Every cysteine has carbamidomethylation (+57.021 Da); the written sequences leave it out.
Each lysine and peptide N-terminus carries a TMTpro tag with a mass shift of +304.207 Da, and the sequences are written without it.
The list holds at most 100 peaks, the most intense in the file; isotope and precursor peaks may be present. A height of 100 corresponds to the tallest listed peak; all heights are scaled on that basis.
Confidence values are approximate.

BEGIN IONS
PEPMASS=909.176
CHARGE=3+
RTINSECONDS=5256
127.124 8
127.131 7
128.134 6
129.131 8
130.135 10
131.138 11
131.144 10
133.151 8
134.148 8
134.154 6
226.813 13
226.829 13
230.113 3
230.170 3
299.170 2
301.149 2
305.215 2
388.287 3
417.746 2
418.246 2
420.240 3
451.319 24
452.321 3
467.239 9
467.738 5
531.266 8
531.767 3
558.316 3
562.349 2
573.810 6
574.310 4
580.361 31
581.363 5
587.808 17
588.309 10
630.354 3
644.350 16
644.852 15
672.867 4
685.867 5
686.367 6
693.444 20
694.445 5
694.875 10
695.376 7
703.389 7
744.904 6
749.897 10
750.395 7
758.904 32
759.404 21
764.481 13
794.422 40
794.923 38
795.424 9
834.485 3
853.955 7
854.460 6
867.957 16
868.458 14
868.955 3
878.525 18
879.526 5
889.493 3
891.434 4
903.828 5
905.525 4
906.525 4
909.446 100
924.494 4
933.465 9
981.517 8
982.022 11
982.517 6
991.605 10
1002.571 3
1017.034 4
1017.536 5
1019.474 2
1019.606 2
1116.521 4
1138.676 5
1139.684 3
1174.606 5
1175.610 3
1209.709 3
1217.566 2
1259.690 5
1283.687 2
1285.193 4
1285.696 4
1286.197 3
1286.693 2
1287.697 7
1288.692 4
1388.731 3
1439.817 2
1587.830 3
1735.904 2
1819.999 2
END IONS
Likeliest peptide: DRNQDQLITQAFLNAIEK 99%
Elemental formula: C107[13C]14H199N29[15N]4O37; Calculated monoisotopic mass: 2724.5056 Da; Share of listed intensity explained: 72%; Bonds covered: 14 of 17; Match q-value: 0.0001; Source protein: Penicillin G acylase (Bd2313, Q6MKS0); Protein positions: 600-617; Residues whose order the peaks leave open: R2-D5
Ion assignments: 127.12 = reporter, 127.13 = reporter, 128.13 = reporter, 129.13 = reporter, 130.14 = reporter, 131.14 = reporter, 131.14 = reporter, 133.15 = reporter, 134.15 = reporter, 134.15 = reporter, 230.11 = int TQ, 299.17 = int LNA, 301.15 = int TQA, 305.22 = cleaved tag, 420.24 = b(1), 451.32 = y(1), 452.32 = y(1) M+1, 467.24 = b(5)(2+), 467.74 = b(5)(2+) M+1, 531.27 = b(6)(2+), 531.77 = b(6)(2+) M+1, 562.35 = y(2)-H2O, 580.36 = y(2), 581.36 = y(2) M+1, 587.81 = b(7)(2+), 588.31 = b(7)(2+) M+1, 644.35 = b(8)(2+), 644.85 = b(8)(2+) M+1, 685.87 = b(9)-H2O(2+), 686.37 = b(9)-NH3(2+), 693.44 = y(3), 694.45 = y(3) M+1, 694.88 = b(9)(2+), 695.38 = b(9)(2+) M+1, 749.90 = b(10)-H2O(2+), 750.40 = b(10)-H2O(2+) M+1, 758.90 = b(10)(2+), 759.40 = b(10)(2+) M+1, 764.48 = y(4), 794.42 = b(11)(2+), 794.92 = b(11)(2+) M+1, 795.42 = b(11)(2+) M+2, 867.96 = b(12)(2+), 868.46 = b(12)(2+) M+1, 868.96 = b(12)(2+) M+2, 878.53 = y(5), 879.53 = y(5) M+1, 924.49 = b(13)(2+), 933.47 = b(5), 981.52 = b(14)(2+), 982.02 = b(14)(2+) M+1, 982.52 = b(14)(2+) M+2, 991.61 = y(6), 1017.03 = b(15)(2+), 1017.54 = b(15)(2+) M+1, 1138.68 = y(7), 1139.68 = y(7) M+1, 1174.61 = b(7), 1175.61 = b(7) M+1, 1209.71 = y(8), 1259.69 = a(8), 1287.70 = b(8), 1288.69 = b(8) M+1, 1388.73 = b(9), 1587.83 = b(11)

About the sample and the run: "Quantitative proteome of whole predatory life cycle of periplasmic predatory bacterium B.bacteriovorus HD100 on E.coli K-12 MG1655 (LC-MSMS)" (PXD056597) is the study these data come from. In terms of species, the sample is from Bdellovibrio bacteriovorus HD100. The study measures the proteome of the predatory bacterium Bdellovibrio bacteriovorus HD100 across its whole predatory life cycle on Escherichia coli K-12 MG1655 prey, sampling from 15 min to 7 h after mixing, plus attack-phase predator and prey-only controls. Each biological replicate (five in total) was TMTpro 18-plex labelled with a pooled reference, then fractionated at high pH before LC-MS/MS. Conditions of this sample: strain: HD100 and K-12 MG1655; material: cell pellet; genotype: wild type; medium: Ca/HEPES buffer. The sample was digested using trypsin. Instrument: Orbitrap Fusion Lumos.